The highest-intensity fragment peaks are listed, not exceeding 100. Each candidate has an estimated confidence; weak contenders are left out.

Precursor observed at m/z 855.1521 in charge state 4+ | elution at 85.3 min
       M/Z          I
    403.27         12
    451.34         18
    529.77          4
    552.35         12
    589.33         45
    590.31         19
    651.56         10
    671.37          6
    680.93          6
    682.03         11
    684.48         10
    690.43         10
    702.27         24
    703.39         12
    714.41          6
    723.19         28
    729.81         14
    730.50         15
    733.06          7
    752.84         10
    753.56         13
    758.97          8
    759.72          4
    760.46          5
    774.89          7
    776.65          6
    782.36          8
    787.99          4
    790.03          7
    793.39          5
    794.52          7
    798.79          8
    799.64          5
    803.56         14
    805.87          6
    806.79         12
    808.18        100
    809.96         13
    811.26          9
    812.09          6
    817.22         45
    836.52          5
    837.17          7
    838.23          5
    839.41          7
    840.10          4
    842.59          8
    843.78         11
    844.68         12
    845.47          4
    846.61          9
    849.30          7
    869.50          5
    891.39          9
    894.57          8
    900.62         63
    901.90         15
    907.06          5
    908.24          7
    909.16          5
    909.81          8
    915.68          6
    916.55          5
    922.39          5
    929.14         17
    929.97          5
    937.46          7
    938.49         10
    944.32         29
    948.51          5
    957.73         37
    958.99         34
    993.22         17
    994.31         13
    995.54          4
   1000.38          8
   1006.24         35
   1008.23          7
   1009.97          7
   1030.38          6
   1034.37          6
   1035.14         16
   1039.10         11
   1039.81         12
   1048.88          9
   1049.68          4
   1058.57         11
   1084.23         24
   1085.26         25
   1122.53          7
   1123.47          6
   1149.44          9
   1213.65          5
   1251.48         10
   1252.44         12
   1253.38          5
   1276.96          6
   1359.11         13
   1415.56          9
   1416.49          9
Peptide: (tmtpro)-EEGASRDS(ph)LEGVGQGGPGVEEGSFIWVER [medium, 75%]; or (tmtpro)-EEGAS(ph)RDSLEGVGQGGPGVEEGSFIWVER [very low, 25%]
The doubt is over which residue is modified.
From protein: Paralemmin-3 (Palm3, A2TJV2)
Protein positions: 328-356
Organism: Mus musculus
Ion assignments for the leading candidate:
ion	m/z
y_3	403.27
y_4	589.33
y_4 M+1	590.31
b_10-H3PO4++	680.93
y_5	702.27
y_5 M+1	703.39
b_10++	729.81
y_13++	752.84
b_12-H3PO4++	758.97
b_12++	808.18
y_15++	809.96
y_6	849.30
b_14-H2O++	891.39
b_14++	900.62
b_15++	929.14
b_16++	957.73
y_8	993.22
y_8 M+1	994.31
b_17++	1006.24
b_18++	1034.37
b_19-H3PO4++	1035.14
b_19++	1084.23
y_9	1122.53
y_9 M+1	1123.47
y_10	1251.48
b_25++	1415.56

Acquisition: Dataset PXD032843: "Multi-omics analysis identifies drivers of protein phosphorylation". The sample under study is from Mus musculus. Sample details: strain: Collaborative Cross strains (mixed in multiplex); material: kidney; treatment: fasted 6 hours; extract: Fe-NTA phosphopeptide enrichment; multiplexed samples: male and female mice of 58 Collaborative Cross strains plus pooled reference. The peptides result from digestion with trypsin. MS/MS fragmentation: CID. Fragment tolerance: 0.5 m/z.